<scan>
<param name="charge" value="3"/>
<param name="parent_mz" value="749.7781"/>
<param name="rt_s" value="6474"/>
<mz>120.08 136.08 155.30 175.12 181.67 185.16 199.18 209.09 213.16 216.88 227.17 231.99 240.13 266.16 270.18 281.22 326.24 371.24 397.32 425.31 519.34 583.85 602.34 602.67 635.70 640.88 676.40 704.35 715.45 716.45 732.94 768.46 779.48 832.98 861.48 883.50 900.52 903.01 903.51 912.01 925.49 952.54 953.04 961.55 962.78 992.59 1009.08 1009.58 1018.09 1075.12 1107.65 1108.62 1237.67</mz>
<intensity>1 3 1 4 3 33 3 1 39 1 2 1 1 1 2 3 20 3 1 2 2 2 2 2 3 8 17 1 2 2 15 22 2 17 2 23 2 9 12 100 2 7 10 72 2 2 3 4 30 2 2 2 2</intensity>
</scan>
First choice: VLIVGTEALANEVAAVGLRPVR
Est. probability: 0.99
Alternative assignments: none in contention
Mods: none
Chemical formula: C100H175N29O29
Precursor error: +0.6 ppm
Intensity explained: 90%
Bonds covered: 13 of 21
From protein: D-glycerol 3-phosphate phosphatase (Rv1692, O33194)
Protein positions: 91-112
Protein's organism: Mycobacterium tuberculosis
Fragment annotation: y1 (175.12); a2 (185.16); int(LI-CO) (199.18); b2 (213.16); int(LI) (227.17); int(IVG) (270.18); b3 (326.24); y3 (371.24); a4 (397.32); b4 (425.31); y10 2+ (519.34); y11 2+ (583.85); y12 2+ (640.88); y13 2+ (676.40); y14 2+ (732.94); y15 2+ (768.46); y16 2+ (832.98); y17 2+ (883.50); y18-H2O 2+ (903.01); y18-NH3 2+ (903.51); y18 2+ (912.01); y19-H2O 2+ (952.54); y19-NH3 2+ (953.04); y19 2+ (961.55); y20-H2O 2+ (1009.08); y20-NH3 2+ (1009.58); y20 2+ (1018.09)

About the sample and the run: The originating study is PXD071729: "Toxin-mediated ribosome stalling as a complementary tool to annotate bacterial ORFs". The specimen is from Mycobacterium tuberculosis H37Rv. Protein digestion was performed with trypsin. These spectra were measured on Orbitrap Eclipse.